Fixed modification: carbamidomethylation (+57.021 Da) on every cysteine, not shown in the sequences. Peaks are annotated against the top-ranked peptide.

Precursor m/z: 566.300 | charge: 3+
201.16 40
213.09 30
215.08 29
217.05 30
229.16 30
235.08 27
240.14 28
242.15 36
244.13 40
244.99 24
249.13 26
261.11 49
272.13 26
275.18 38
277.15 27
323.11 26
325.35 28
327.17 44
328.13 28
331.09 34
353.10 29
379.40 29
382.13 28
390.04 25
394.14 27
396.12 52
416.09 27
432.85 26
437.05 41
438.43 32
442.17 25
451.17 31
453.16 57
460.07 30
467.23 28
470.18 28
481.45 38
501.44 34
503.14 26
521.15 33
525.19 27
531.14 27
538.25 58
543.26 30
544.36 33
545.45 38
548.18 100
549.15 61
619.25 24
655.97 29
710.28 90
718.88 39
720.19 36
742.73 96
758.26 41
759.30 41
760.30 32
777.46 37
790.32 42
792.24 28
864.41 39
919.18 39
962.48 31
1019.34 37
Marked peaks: 261.11: b2, 275.18: y2, 390.04: b3, 394.14: y10³⁺, 432.85: y7²⁺, 501.44: y4, 525.19: b10-H2O²⁺, 619.25: y11²⁺, 718.88: y13²⁺, 720.19: b7, 777.46: y6, 792.24: y14²⁺, 864.41: y7
Call: LM(ox)EAGSDLSFELLKK
Probability correct: 0.99
Formula: C75H125N17O25S; Intensity explained: 18%; Bonds covered: 10 of 14; Protein: Carbamoyl phosphate synthase arginine-specific large chain (carB, P18185); Location: 472-486; Stretches of unproven order: S6-D7, F10-E11

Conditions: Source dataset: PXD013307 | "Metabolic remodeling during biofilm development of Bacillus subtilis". The sample was prepared from Bacillus subtilis subsp. subtilis NCIB 3610 = ATCC 6051 = DSM 10. Sample details: strain: NCIB 3610; material: pellicle biofilm cells; time: 28 h. Proteins were cut into peptides with trypsin. Fragmentation was carried out by HCD. The fragment scans are low resolution (about ±0.5 m/z).